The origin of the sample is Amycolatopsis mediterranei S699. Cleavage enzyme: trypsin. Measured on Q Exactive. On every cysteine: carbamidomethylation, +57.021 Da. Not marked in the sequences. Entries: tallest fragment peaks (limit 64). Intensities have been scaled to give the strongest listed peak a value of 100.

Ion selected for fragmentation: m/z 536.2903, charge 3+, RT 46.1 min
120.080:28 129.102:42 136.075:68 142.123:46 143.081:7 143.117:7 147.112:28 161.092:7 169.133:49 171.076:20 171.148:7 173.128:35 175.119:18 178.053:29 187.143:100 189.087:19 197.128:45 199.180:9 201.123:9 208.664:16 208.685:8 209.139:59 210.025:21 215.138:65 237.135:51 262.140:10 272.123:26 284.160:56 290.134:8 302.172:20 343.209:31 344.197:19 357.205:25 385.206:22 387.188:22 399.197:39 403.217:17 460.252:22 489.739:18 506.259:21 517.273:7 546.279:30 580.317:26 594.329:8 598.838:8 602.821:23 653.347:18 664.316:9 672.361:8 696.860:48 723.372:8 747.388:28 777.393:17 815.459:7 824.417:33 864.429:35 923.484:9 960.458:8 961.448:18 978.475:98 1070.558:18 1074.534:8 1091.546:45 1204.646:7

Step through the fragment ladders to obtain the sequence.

Precursor m/z 536.2903, charge 3+, neutral mass 1605.849 Da.

The y ladder begins at 19.018 (water plus a proton) and is read from the C-terminus:
y1 147.112: +128.094 = K
y2 262.140: +115.028 = D
y3 399.197: +137.057 = H
y5 664.316: +265.119 = possibly H + Q (order not shown)
y6 777.393: +113.077 = L/I
y7 864.429: +87.036 = S
y8 978.475: +114.046 = N
y9 1091.546: +113.071 = L/I
y10 1204.646: +113.100 = L/I
What is left from the last y ion to MH+: 402.21 = an open gap

For the b series, read from the N-terminus and start from a proton (1.007):
b2 215.138: +214.131 = possibly L/I + T (order not shown)
b3 302.172: +87.034 = S
b4 403.217: +101.045 = T

Putting the steps together: <gap 214.131>STLLNSL<gap 265.119>HDK. This is not a full sequence. L stands for leucine or isoleucine, which have the same mass.

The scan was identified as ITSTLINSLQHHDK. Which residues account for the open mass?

214.131 Da is IT, whose residues add up to 214.132.
265.119 Da is QH, whose residues add up to 265.117.
Total: 1605.847 Da calculated, 1605.849 Da from the precursor.

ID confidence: 99%
Annotated peaks: 129.102 y1-H2O | 147.112 y1 | 161.092 internal TS-CO | 171.076 internal TS-H2O | 173.128 internal SL-CO | 187.143 a2 | 189.087 internal TS | 197.128 b2-H2O | 201.123 internal SL | 215.138 b2 | 262.140 y2 | 272.123 internal TST-H2O | 284.160 b3-H2O | 290.134 internal TST | 302.172 b3 | 385.206 b4-H2O | 399.197 y3 | 403.217 b4 | 489.739 y8^2 | 546.279 y9^2 | 602.821 y10^2 | 653.347 y11^2 | 664.316 y5 | 696.860 y12^2 | 747.388 y13^2 | 777.393 y6 | 864.429 y7 | 960.458 y8-H2O | 961.448 y8-NH3 | 978.475 y8 | 1074.534 y9-NH3 | 1091.546 y9 | 1204.646 y10